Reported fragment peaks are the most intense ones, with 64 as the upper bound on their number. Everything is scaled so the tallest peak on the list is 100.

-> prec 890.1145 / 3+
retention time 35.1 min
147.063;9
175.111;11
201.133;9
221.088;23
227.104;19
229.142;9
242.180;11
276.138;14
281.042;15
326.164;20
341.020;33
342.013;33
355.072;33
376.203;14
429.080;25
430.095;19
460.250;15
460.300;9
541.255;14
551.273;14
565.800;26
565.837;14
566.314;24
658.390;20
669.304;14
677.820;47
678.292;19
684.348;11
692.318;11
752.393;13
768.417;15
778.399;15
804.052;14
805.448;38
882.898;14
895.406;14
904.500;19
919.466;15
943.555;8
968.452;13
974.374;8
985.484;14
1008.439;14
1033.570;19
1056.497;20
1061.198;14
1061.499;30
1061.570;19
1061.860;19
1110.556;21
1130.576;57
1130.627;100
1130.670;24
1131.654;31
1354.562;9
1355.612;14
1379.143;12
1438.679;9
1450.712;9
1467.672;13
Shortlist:
* AFQLEQNHSPSDIAPEVFEQIIR 90%
Formula: C119H182N32O38; Error: -2.8 ppm; Cleavages seen: 10 of 22; Order not fixed by the main ion series: A1-L4, E5-N7, S9-D12, E19-R23
Ions assigned: 1130.627 (y9) | 805.448 (y6) | 1061.499 (b19-H2O^2) | 565.800 (y9^2) | 658.390 (y5) | 904.500 (y7) | 1033.570 (y8) | 460.250 (b4) | 919.466 (y16^2) | 882.898 (b16^2) | 968.452 (b8) | 1467.672 (b13) | 1354.562 (b12)

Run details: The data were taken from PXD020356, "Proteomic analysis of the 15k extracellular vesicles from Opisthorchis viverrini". Sample source (organism): Opisthorchis viverrini. The protease here was trypsin. The instrument in this experiment was TripleTOF 6600.